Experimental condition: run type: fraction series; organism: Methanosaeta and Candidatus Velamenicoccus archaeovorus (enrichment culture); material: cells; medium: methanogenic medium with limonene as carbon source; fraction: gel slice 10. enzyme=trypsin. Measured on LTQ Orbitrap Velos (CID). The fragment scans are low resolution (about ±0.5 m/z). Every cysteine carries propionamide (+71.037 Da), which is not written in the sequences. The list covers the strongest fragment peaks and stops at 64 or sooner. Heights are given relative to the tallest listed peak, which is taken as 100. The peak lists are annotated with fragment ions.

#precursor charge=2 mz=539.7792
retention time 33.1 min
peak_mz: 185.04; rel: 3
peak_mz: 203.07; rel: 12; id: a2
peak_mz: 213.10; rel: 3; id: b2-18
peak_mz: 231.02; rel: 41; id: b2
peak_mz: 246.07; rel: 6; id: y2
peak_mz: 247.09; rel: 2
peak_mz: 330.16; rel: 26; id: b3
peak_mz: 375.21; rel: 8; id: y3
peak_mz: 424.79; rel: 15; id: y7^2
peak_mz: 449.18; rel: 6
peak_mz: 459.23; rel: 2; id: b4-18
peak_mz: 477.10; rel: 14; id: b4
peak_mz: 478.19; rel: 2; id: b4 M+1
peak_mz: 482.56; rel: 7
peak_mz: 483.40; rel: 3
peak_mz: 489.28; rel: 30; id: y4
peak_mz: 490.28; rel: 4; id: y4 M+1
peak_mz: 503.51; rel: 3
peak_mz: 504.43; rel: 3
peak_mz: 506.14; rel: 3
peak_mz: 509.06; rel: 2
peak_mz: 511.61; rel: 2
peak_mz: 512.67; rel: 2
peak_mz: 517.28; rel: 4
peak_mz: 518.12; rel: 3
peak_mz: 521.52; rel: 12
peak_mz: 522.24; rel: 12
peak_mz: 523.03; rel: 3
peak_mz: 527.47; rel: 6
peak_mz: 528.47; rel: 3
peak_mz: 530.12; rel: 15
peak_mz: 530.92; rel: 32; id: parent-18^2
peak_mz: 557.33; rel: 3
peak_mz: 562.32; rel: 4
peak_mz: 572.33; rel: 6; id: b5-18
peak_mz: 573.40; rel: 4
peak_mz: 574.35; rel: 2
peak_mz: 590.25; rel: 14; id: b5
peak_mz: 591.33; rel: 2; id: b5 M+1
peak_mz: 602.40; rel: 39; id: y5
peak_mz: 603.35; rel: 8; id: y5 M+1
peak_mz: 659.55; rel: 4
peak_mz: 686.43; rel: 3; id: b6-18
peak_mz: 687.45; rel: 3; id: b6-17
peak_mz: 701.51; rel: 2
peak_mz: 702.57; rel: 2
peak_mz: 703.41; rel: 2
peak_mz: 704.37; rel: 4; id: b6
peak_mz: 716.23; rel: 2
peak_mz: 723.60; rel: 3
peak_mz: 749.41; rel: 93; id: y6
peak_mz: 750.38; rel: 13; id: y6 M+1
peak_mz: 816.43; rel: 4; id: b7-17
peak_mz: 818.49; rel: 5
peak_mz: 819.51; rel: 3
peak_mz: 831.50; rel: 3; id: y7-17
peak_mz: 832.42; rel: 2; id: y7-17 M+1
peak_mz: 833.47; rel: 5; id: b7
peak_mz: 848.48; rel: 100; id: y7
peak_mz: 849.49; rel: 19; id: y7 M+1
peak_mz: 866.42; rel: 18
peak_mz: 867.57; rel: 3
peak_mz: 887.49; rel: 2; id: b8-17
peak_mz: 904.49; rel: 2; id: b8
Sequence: TEVFLNEAR (0.99)
PTMs: none | Precursor mass error: -1.5 ppm | Share of listed intensity explained: 78% | Backbone bonds with an ion: 7 of 8